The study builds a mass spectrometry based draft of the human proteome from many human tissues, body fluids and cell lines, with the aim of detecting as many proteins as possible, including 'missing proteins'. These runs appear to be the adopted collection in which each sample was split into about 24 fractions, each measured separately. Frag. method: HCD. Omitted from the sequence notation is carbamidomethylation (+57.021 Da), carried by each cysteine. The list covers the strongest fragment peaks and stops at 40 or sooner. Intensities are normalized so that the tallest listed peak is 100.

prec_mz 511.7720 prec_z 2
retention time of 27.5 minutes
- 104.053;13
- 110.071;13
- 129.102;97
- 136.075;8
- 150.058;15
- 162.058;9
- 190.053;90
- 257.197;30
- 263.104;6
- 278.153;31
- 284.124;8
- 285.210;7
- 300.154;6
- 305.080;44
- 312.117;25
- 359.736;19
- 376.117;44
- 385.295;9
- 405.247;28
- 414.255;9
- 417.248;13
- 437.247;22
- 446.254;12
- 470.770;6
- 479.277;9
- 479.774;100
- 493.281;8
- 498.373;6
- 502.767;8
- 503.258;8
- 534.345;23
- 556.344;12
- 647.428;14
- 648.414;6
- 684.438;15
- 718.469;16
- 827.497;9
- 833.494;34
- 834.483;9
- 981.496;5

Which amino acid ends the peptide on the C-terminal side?
M, that is, methionine.

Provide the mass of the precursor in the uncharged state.
With 1.00728 as the proton mass, (m/z − 1.00728) × 2 = 1021.529 Da.

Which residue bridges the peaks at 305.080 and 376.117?
With a residue mass of 71.037, alanine (A) matches the gap of 71.037.

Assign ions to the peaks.
Imm-M 104.05, y1 150.06, a1 162.06, b1 190.05, int KK 257.20, y2 278.15, int DAI 300.15, b2 305.08, b3-CH4SO 312.12, y6++ 359.74, b3 376.12, int KKK 385.30, y7++ 417.25, b7++ 437.25, parent-CH4SO++ 479.77, int IKKK 498.37, parent-H2O++ 502.77, parent-NH3++ 503.26, y4 534.35, y5 647.43, y6 718.47, y7 833.49

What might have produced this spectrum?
{"[Acetyl]-M[Oxidation]DAIKKKM": "99%"}